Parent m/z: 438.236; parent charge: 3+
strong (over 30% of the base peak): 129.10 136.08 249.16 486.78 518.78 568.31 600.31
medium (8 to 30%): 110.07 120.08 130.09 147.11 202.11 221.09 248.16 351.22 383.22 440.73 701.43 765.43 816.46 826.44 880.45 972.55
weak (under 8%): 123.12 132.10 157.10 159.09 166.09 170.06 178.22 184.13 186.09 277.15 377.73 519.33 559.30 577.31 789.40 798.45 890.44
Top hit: IYGVDTRM[Oxidation]LTK - confident, 99%
Formula: C57H97N15O18S; Calculated mass: 1311.6857 Da; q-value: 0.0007; Organism: Homo sapiens
Marked peaks: 147.11 is y1+ +K; 248.16 is y2+ +T; 765.43 is y6+; 383.22 is y6++; 880.45 is y7+ +D; 440.73 is y7++; 518.78 is y9++ +GV; 600.31 is y10++ +Y; 277.15 is b2+ +IY; 129.10 is y1-H2O+; 130.09 is y1-NH3+; 701.43 is y6-CH4SO+; 351.22 is y6-CH4SO++; 816.46 is y7-CH4SO+; 972.55 is y9-CH4SO+; 486.78 is y9-CH4SO++; 568.31 is y10-CH4SO++; 249.16 is a2+; 157.10 is int(GV); 221.09 is int(YG); 136.08 is imm Y

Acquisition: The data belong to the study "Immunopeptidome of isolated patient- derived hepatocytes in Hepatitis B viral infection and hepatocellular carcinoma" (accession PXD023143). Sampled organism(s): Homo sapiens. Sample conditions: extract: HLA-I bound peptides (immunoprecipitation). No protease was added before measurement. Recorded with HCD fragmentation (instrument: Orbitrap Fusion Lumos).